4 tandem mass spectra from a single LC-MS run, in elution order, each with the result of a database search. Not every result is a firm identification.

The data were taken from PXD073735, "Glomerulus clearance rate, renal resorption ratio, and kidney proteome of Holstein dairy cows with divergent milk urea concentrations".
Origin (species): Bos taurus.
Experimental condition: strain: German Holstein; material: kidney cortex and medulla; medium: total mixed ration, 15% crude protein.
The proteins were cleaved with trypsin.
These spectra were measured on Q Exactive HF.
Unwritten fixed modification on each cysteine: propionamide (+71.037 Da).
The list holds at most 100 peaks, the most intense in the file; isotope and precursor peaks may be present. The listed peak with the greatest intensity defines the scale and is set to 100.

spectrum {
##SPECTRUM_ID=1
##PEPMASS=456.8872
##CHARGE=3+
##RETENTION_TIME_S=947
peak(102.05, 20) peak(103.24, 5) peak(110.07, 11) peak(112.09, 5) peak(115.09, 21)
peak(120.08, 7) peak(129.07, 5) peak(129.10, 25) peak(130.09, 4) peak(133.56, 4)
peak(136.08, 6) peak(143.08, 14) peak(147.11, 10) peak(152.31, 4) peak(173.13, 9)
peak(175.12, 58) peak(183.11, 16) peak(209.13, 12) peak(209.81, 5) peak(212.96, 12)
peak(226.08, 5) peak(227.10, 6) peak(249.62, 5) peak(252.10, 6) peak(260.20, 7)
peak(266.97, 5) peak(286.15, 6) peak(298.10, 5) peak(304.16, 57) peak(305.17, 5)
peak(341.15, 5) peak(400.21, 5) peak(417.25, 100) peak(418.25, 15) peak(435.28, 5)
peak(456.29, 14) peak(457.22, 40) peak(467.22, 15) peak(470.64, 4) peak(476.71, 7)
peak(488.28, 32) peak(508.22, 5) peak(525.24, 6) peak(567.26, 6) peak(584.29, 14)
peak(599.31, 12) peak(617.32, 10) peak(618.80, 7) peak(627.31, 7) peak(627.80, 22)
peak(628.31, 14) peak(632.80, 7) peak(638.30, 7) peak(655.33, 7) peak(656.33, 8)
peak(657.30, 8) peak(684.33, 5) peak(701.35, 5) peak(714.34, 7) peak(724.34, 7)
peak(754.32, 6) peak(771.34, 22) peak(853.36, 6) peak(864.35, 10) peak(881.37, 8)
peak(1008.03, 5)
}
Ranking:
1. NSRPEAN(-nh3)EALER [moderate]
2. N(-nh3)SRPEANEALER [very weak]
Same sequence; the site is what is uncertain.
Assignments, taking the likeliest candidate:
102.05 → imm(E)
112.09 → imm(R-17)
175.12 → y1
209.13 → y3^2
227.10 → internal-PE
286.15 → y2-18
298.10 → internal-EAN(-nh3)
304.16 → y2
305.17 → y2 13C
341.15 → b3-17
400.21 → y3-17
417.25 → y3
418.25 → y3 13C
476.71 → b9^2
488.28 → y4
567.26 → b5-17
584.29 → b5
599.31 → y5-18
617.32 → y5
618.80 → y11-18^2
627.80 → y11^2
628.31 → y11^2 13C
638.30 → b6-17
655.33 → b6
714.34 → y6
864.35 → b8-17
881.37 → b8

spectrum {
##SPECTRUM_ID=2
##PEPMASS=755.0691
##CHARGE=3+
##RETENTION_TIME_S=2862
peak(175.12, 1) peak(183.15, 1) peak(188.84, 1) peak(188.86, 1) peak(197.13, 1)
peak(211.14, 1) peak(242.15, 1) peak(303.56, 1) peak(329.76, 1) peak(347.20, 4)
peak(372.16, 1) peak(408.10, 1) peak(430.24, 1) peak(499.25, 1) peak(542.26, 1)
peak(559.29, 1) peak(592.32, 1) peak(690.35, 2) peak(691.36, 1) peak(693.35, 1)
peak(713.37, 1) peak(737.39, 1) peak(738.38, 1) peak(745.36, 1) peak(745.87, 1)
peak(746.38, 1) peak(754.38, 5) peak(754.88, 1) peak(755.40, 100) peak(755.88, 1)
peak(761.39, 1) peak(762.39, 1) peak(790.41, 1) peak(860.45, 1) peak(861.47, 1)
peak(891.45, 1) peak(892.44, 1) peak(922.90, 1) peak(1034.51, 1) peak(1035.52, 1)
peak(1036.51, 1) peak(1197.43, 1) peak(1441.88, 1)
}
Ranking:
1. LPPRPGGPSAPSICVAPYPSAR isolated at M+2 [strong]
Calculated mass: 2260.1787 Da
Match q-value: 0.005
Assignments:
175.12 → y1
183.15 → a2
211.14 → b2
430.24 → y4
690.35 → y6
693.35 → y13-17^2
761.39 → y7
762.39 → y7 13C
860.45 → y8
1034.51 → y9
1035.52 → b21-17^2

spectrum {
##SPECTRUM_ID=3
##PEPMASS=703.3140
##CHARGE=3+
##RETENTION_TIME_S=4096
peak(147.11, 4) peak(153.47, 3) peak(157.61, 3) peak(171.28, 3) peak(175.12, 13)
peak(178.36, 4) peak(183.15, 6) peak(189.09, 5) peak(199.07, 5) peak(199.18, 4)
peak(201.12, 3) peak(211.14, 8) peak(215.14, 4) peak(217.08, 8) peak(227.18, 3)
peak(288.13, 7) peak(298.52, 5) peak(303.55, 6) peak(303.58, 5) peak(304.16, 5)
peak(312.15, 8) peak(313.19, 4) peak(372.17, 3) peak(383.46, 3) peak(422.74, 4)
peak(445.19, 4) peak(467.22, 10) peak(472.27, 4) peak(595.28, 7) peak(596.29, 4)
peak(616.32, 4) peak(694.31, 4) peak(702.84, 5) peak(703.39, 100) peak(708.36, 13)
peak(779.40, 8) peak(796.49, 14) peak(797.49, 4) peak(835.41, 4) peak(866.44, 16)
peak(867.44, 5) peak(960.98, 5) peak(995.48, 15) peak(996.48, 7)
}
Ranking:
1. DTLDYSANTMESALQYER isolated at M+1 [strong]
Calculated mass: 2105.9212 Da
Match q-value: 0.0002
Assignments:
175.12 → y1
189.09 → a2
199.07 → b2-18
215.14 → internal-TL
217.08 → b2
304.16 → y2
312.15 → b3-18
445.19 → b4
467.22 → y3
595.28 → y4
596.29 → y4 13C
708.36 → y5
779.40 → y6
866.44 → y7
867.44 → y7 13C
995.48 → y8

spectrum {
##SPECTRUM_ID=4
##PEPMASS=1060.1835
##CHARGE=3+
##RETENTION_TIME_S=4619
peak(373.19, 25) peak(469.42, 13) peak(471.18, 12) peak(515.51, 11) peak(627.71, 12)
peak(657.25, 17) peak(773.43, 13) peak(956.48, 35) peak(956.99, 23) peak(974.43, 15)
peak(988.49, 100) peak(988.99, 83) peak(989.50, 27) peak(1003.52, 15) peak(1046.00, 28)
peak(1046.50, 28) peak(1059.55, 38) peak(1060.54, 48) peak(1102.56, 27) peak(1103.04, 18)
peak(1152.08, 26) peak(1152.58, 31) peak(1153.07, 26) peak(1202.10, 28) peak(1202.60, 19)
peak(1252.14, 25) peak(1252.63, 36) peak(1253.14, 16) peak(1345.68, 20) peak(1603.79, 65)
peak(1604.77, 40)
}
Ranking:
1. ADSNTWTVVLDPM(ox)KPGGPYEVMAQQTLGR isolated at M+1 [strong]
Calculated mass: 3176.5271 Da
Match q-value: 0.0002
Assignments:
373.19 → internal-PM(ox)K
471.18 → b5-18
657.25 → b6-18
773.43 → y7
956.48 → y18-64^2
956.99 → y18-64^2 13C
988.49 → y18^2
988.99 → y18^2 13C
989.50 → y18^2 13C2
1003.52 → y9
1046.00 → y19^2
1046.50 → y19^2 13C
1102.56 → y20^2
1152.08 → y21^2
1152.58 → y21^2 13C
1153.07 → y21^2 13C2
1252.14 → y23^2
1252.63 → y23^2 13C
1253.14 → y23^2 13C2
1603.79 → y15